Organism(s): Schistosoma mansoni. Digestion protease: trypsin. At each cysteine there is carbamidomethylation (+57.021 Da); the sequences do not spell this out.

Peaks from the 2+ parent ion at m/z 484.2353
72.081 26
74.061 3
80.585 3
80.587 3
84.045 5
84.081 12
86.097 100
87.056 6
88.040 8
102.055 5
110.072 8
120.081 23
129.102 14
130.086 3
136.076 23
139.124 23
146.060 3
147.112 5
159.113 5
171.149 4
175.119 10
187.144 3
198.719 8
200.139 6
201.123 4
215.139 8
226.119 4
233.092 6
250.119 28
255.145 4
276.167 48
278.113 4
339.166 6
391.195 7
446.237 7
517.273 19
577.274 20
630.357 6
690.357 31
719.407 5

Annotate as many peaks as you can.
y(1) 175.119, y(2) 276.167, y(5) 690.357, b(2) 278.113, b(3) 391.195, b(4) 577.274, a(1) 87.056, a(2) 250.119, imm(T) 74.061, imm(L/I) 86.097, imm(D) 88.040, imm(Y) 136.076

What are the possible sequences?
NYLWDTR
How sure: confident

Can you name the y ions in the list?
y1, y2 and y5.

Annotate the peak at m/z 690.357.
It is y(5) at m/z 690.357: the last 5 residues (LWDTR), charge 1+.

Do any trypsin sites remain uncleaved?
No site was missed.

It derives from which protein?
Hypotheticial protein (A0A3Q0KNE2), residues 49 to 55.